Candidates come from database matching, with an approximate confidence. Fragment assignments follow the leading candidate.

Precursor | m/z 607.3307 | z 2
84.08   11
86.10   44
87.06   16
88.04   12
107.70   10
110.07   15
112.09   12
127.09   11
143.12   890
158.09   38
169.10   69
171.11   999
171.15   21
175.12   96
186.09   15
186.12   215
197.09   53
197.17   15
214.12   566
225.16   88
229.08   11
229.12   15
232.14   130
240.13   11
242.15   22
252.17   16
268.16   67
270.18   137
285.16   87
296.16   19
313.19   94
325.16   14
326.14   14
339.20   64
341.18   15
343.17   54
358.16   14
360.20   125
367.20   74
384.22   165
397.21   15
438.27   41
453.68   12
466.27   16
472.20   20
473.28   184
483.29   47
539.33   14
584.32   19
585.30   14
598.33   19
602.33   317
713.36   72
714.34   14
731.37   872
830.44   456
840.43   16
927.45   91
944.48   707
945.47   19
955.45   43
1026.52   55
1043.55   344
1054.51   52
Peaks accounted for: y(1) +R = 175.12, y(2) +G = 232.14, y(3) +Q = 360.20, y(4) +I = 473.28, y(5) +E = 602.33, y(6) +E = 731.37, y(7) +V = 830.44, y(8) +N = 944.48, y(9) +V = 1043.55, b(2) +AV = 171.11, b(3) +V = 270.18, b(4) +N = 384.22, b(5) +V = 483.29, y(1)-NH3 = 158.09, y(3)-NH3 = 343.17, y(5)-H2O = 584.32, y(5)-NH3 = 585.30, y(6)-H2O = 713.36, y(6)-NH3 = 714.34, y(8)-NH3 = 927.45, y(9)-NH3 = 1026.52, b(3)-H2O = 252.17, b(4)-NH3 = 367.20, b(5)-NH3 = 466.27, a(2) = 143.12, parent-H2O^2 = 598.33, int QG = 186.09, int VN-CO = 186.12, int VN = 214.12, int VE = 229.12, int IQ = 242.15, int VVN = 313.19, int VEE = 358.16, int NVEE = 472.20, immonium L/I = 86.10, immonium N = 87.06, immonium R-NH3 = 112.09
Rank 1: AVVNVEEIQGR
Confidence: 99%
Formula: C51H88N16O18 | Theoretical neutral mass: 1212.6463 Da | Mass error: +0.5 ppm | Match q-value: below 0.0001 | Precursor neutral mass: 1212.647 Da | Residues the ladder does not order: A1-V2

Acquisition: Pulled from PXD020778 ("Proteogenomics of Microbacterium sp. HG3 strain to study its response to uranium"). Sample: Microbacterium sp. Conditions of this sample: strain: HG3. The enzyme used for digestion was trypsin. For these measurements the instrument was Q Exactive HF.